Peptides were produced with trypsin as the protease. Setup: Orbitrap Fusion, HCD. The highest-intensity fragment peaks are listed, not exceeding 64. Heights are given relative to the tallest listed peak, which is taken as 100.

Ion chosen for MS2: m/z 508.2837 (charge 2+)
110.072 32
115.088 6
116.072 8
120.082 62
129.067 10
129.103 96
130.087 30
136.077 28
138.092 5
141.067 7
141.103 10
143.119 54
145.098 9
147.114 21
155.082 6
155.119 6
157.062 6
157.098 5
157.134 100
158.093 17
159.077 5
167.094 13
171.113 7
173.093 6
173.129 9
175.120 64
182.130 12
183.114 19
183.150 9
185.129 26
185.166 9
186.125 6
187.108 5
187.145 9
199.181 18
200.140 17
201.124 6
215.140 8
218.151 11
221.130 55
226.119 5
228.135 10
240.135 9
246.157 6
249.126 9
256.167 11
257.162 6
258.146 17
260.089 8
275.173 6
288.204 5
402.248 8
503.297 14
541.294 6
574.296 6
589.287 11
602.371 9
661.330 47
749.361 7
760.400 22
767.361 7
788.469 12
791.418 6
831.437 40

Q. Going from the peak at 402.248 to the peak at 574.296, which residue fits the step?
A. Here the gap is 172.048, a match for aspartate (D) with carbamidomethylation with its residue mass of 172.048.

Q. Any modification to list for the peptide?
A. Yes, modified as follows: carbamidomethylation on D6.

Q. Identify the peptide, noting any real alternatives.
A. ALAVSD[Carbamidomethyl]LNR (strong, 90%)

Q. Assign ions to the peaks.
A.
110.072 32 ?
115.088 6 ?
116.072 8 ?
120.082 62 ?
129.067 10 ?
129.103 96 ?
130.087 30 ?
136.077 28 ?
138.092 5 ?
141.067 7 ?
141.103 10 ?
143.119 54 ?
145.098 9 ?
147.114 21 ?
155.082 6 ?
155.119 6 ?
157.062 6 ?
157.098 5 ?
157.134 100 a2
158.093 17 y1-NH3
159.077 5 ?
167.094 13 ?
171.113 7 ?
173.093 6 ?
173.129 9 ?
175.120 64 y1
182.130 12 ?
183.114 19 ?
183.150 9 ?
185.129 26 b2
185.166 9 ?
186.125 6 ?
187.108 5 ?
187.145 9 ?
199.181 18 ?
200.140 17 ?
201.124 6 ?
215.140 8 ?
218.151 11 ?
221.130 55 ?
226.119 5 ?
228.135 10 ?
240.135 9 internal-AVS-H2O
246.157 6 ?
249.126 9 ?
256.167 11 b3
257.162 6 ?
258.146 17 internal-AVS
260.089 8 ?
275.173 6 ?
288.204 5 ?
402.248 8 y3
503.297 14 ?
541.294 6 ?
574.296 6 y4
589.287 11 ?
602.371 9 ?
661.330 47 y5
749.361 7 ?
760.400 22 y6
767.361 7 ?
788.469 12 ?
791.418 6 ?
831.437 40 y7

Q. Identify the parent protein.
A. Pyruvate carboxylase, mitochondrial (PC, P11498), residues 1062 to 1070.

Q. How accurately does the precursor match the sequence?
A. Error +6.9 ppm vs. calculated m/z 508.2802.

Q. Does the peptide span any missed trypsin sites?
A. Missed sites: 0.